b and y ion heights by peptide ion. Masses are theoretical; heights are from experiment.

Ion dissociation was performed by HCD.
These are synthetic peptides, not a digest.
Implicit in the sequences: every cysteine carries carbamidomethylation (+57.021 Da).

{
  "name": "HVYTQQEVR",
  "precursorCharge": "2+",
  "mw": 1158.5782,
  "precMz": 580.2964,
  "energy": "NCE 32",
  "mz_values": [175.119,237.135,274.187,400.198,531.289,659.347,760.395,886.405,923.458,1022.527],
  "intensity_values": [60,510,90,40,20,40,140,30,1000,270],
  "annotation": ["y1","b2","y2","b3","y4","y5","y6","b7","y7","y8"]
}

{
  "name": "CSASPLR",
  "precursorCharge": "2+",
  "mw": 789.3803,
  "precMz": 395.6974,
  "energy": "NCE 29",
  "mz_values": [175.119,248.070,319.107,385.256,472.288,543.325,630.357],
  "intensity_values": [230,140,90,500,560,1000,540],
  "annotation": ["y1","b2","b3","y3","y4","y5","y6"]
}

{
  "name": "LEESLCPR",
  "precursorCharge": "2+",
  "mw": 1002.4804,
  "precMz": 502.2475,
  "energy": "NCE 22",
  "mz_values": [175.119,243.134,272.172,372.177,381.184,432.202,445.705,459.209,545.286,572.293,632.318,732.323,761.361,890.404],
  "intensity_values": [40,750,160,120,30,220,30,50,120,30,330,20,1000,140],
  "annotation": ["y1","b2","y2","b3","y6²⁺","y3","y7²⁺","b4","y4","b5","y5","b6","y6","y7"]
}

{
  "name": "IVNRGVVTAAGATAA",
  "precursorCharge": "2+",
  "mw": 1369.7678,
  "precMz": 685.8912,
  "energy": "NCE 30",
  "mz_values": [161.092,213.160,262.140,420.259,455.777,461.235,491.296,519.806,555.325,605.849,633.320,639.394,641.367,738.462,839.510,910.547,981.584,1038.605,1109.643,1210.690],
  "intensity_values": [420,90,360,140,420,60,570,1000,210,410,50,380,170,710,340,710,810,540,800,170],
  "annotation": ["y2","b2","y3","b8²⁺","b9²⁺","y6","b10²⁺","b11²⁺","b12²⁺","b13²⁺","y8","b6","b14²⁺","b7","b8","b9","b10","b11","b12","b13"]
}

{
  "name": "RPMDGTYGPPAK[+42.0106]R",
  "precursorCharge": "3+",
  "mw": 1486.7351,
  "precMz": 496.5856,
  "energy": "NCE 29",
  "mz_values": [175.119,257.161,305.687,329.652,334.198,345.224,411.184,416.262,439.695,500.229,513.314,557.250,610.367,658.298,667.389,821.361,830.452,878.383],
  "intensity_values": [50,60,710,40,90,20,40,60,50,60,1000,70,560,470,380,160,50,510],
  "annotation": ["y1","y4²⁺","y5²⁺","b6²⁺","y6²⁺","y2","b7²⁺","y3","b8²⁺","b4","y4","b5","y5","b6","y6","b7","y7","b8"]
}

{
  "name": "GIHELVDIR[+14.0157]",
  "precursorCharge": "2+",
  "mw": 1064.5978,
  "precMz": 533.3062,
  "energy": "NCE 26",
  "mz_values": [171.113,189.135,302.219,308.172,417.246,437.214,439.243,448.253,504.795,516.314,550.298,629.398,649.367,758.441,764.394,877.478,895.500],
  "intensity_values": [10,60,1000,230,50,210,10,960,20,110,130,220,70,340,390,10,70],
  "annotation": ["b2","y1","y2","b3","y3","b4","b8²⁺","y7²⁺","y8²⁺","y4","b5","y5","b6","y6","b7","b8","y7"]
}

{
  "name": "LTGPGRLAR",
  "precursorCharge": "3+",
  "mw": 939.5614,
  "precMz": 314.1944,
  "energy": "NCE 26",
  "mz_values": [175.119,215.139,335.211,359.240,363.722,414.246],
  "intensity_values": [50,30,60,20,610,1000],
  "annotation": ["y1","b2","y6²⁺","y3","y7²⁺","y8²⁺"]
}

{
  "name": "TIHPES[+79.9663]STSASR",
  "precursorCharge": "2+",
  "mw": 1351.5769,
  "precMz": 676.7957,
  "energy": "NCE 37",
  "mz_values": [175.119,262.151,333.188,352.198,420.220,501.200,569.730,608.300,775.298,1001.394],
  "intensity_values": [130,90,40,1000,50,150,250,240,50,260],
  "annotation": ["y1","y2","y3","b3","y4","y9²⁺","y10²⁺","y6","y7","y9"]
}

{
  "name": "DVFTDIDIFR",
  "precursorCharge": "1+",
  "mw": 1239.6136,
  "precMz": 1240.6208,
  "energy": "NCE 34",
  "mz_values": [175.119,215.103,322.187,362.171,435.271,463.219,550.298,578.246,663.382,691.330,778.409,806.357,879.457,919.441,1026.526,1125.594],
  "intensity_values": [380,80,130,130,1000,90,90,140,850,80,50,110,30,30,30,330],
  "annotation": ["y1","b2","y2","b3","y3","b4","y4","b5","y5","b6","y6","b7","y7","b8","y8","y9"]
}

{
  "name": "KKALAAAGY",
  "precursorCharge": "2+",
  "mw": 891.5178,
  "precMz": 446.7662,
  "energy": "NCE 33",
  "mz_values": [182.081,239.103,256.681,257.197,292.200,310.140,328.234,441.318,512.355,583.393,654.430,711.451,764.430],
  "intensity_values": [1000,790,10,80,30,80,90,50,140,250,260,210,10],
  "annotation": ["y1","y2","b5²⁺","b2","b6²⁺","y3","b3","b4","b5","b6","b7","b8","y8"]
}

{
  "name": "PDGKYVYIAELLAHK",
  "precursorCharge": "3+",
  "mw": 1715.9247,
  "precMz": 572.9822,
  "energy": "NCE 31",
  "mz_values": [147.113,213.087,284.172,330.671,355.209,355.713,391.232,398.203,412.203,447.774,468.293,468.745,504.263,529.306,561.267,568.785,581.377,625.327,710.420,752.930,781.457,810.443,823.398,936.483,1057.604,1136.562],
  "intensity_values": [352,148,278,37,222,56,148,852,241,74,259,111,37,74,130,130,352,111,481,167,1000,204,426,111,167,56],
  "annotation": ["y1","b2","y2","b6²⁺","y3","y6²⁺","y7²⁺","b4","b7²⁺","y8²⁺","y4","b8²⁺","b9²⁺","y9²⁺","b5","b10²⁺","y5","b11²⁺","y6","y13²⁺","y7","y14²⁺","b7","b8","y9","b10"]
}

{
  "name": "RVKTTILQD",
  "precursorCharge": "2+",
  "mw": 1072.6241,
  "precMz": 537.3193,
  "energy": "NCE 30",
  "mz_values": [134.045,256.177,262.103,350.229,375.187,384.272,406.771,470.801,485.319,488.271,586.367,589.319,690.367,699.451,812.535,940.594],
  "intensity_values": [40,40,710,140,220,120,140,470,50,20,130,20,10,690,1000,20],
  "annotation": ["y1","b2","y2","b6²⁺","y3","b3","b7²⁺","b8²⁺","b4","y4","b5","y5","y6","b6","b7","b8"]
}